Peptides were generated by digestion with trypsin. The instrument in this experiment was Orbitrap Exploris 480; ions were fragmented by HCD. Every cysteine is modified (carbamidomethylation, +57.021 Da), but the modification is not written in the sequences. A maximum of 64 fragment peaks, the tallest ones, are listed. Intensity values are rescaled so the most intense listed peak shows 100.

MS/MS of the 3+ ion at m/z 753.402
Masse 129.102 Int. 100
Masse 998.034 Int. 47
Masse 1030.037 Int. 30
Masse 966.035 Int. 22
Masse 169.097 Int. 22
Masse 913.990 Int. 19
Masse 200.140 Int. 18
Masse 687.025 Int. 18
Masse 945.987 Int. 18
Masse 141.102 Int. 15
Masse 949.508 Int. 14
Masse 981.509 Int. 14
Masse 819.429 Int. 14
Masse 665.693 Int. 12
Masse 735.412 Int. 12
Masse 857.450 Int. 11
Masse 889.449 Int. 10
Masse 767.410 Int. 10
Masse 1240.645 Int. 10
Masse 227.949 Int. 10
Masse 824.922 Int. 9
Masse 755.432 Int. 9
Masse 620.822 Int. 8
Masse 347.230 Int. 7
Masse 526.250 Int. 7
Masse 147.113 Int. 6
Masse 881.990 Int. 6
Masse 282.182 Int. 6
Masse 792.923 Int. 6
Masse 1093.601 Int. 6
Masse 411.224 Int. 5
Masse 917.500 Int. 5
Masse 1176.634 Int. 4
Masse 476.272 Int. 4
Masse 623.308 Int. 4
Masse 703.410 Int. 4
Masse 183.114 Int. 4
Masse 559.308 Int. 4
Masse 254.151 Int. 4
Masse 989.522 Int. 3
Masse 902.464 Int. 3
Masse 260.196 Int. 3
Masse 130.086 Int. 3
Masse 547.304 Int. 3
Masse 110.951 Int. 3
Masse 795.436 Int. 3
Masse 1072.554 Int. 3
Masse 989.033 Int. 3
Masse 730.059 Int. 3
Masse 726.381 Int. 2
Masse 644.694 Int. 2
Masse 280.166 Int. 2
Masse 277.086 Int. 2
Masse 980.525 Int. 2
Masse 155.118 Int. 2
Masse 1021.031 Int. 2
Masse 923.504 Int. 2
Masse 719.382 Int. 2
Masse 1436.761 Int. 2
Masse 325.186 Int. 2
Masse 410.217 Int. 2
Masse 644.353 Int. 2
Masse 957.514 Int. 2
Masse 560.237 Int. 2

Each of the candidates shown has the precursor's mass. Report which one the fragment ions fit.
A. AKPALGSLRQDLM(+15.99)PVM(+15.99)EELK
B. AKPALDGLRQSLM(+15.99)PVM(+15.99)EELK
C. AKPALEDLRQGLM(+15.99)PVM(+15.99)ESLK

C
Number of matched b and y ions: 7 for A, 7 for B and 14 for C.

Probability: 99%
What each peak is: 147.113 is y1 +K, 260.196 is y2 +L, 347.230 is y3 +S, 476.272 is y4 +E, 623.308 is y5 +M(+15.99), 819.429 is y7 +PV, 410.217 is y7++, 767.410 is y13++, 824.922 is y14++ +D, 889.449 is y15++ +E, 945.987 is y16++ +L, 981.509 is y17++ +A, 1030.037 is y18++ +P, 687.025 is y18+++, 200.140 is b2 +AK, 129.102 is y1-H2O, 130.086 is y1-NH3, 559.308 is y5-CH4SO, 755.432 is y7-CH4SO, 902.464 is y8-CH4SO, 735.412 is y13-CH4SO++, 792.923 is y14-CH4SO++, 857.450 is y15-CH4SO++, 913.990 is y16-CH4SO++, 949.508 is y17-CH4SO++, 998.034 is y18-CH4SO++, 1021.031 is y18-H2O++, 183.114 is b2-NH3, 280.166 is b3-NH3, 411.224 is b8-NH3++, 282.182 is int PAL, 526.250 is int PALED, 560.237 is int PVM(+15.99)ES